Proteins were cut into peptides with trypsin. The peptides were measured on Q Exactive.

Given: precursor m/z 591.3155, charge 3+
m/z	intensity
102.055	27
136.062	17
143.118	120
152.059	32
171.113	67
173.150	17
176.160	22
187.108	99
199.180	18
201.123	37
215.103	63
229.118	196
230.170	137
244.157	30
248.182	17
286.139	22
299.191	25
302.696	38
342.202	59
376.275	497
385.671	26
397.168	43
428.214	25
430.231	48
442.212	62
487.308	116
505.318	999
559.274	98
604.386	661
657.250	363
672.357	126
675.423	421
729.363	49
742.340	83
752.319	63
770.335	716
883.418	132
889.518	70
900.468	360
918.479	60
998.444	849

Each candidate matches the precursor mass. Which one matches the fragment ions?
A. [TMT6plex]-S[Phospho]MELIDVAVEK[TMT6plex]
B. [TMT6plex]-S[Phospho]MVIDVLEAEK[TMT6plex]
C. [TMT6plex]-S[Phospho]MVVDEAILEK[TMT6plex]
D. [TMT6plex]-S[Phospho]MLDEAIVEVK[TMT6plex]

A, i.e. [TMT6plex]-S[Phospho]MELIDVAVEK[TMT6plex].

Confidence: 99%
Fragment matches:
- 376.275: y1
- 505.318: y2
- 604.386: y3
- 302.696: y3^2+
- 675.423: y4
- 889.518: y6
- 397.168: b1
- 657.250: b3
- 770.335: b4
- 883.418: b5
- 998.444: b6
- 487.308: y2-H2O
- 244.157: y2-H2O^2+
- 430.231: b2-H3PO4
- 559.274: b3-H3PO4
- 672.357: b4-H3PO4
- 752.319: b4-H2O
- 900.468: b6-H3PO4
- 742.340: a4
- 143.118: internal VA-CO
- 171.113: internal VA
- 187.108: internal DV-CO
- 201.123: internal ID-CO
- 215.103: internal DV
- 229.118: internal ID
- 286.139: internal DVA
- 342.202: internal LID
- 102.055: Imm-E
- 230.170: cleaved tag